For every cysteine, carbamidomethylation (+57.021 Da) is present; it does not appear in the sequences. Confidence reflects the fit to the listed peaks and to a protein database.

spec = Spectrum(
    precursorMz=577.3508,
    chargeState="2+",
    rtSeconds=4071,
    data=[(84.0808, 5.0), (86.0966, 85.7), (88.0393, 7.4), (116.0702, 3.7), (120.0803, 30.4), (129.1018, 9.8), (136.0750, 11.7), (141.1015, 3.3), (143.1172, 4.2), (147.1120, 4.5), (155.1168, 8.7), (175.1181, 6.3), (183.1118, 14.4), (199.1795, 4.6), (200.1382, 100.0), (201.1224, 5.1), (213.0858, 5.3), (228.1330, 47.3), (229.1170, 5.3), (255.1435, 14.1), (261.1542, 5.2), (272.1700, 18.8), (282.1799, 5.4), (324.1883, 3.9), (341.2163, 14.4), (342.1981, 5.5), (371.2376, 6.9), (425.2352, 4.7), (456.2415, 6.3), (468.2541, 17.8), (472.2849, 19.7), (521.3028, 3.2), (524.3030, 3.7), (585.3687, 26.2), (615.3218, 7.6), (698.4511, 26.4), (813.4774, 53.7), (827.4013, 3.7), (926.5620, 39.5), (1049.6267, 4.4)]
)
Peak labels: 200.14: a2+; 86.10: immonium L/I; 813.48: y7+; 228.13: b2+; 926.56: y8+; 698.45: y6+; 585.37: y5+; 472.28: y4+; 272.17: y2+; 341.22: b3+; 183.11: internal-TV-H2O; 255.14: y2-NH3+; 88.04: immonium D; 371.24: y3+; 175.12: y1+; 456.24: b4+; 342.20: internal-LID; 229.12: internal-ID; 201.12: internal-TV; 324.19: b3-NH3+
Hits:
1) NLIDILTVPR (0.99)
Modifications: none
Elemental formula: C52H92N14O15
Calculated mass: 1152.6867 Da
Intensity explained: 78%
Bond coverage: 8 of 9
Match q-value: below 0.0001
Protein match: Clp ATPase C-terminal domain-containing protein (PTTT1_LOCUS51846, A0A8J9XCV7)
Residues: 97-106
Protein's organism: Phaeodactylum tricornutum
Observed mass: 1152.687 Da
Stretches of unproven order: N1-L2
Probable second peptide in the scan: RVPDFPDAFYLFNK, 3+, precursor 576.96. Ions: 147.11: y1+; 261.15: y2+; 468.25: b4+; 521.30: y4+; 615.32: b5+; 827.40: b7+

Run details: The sample was taken from Phaeodactylum tricornutum. Sample details: material: cells. Digestion was done with trypsin. Instrument = Q Exactive Plus.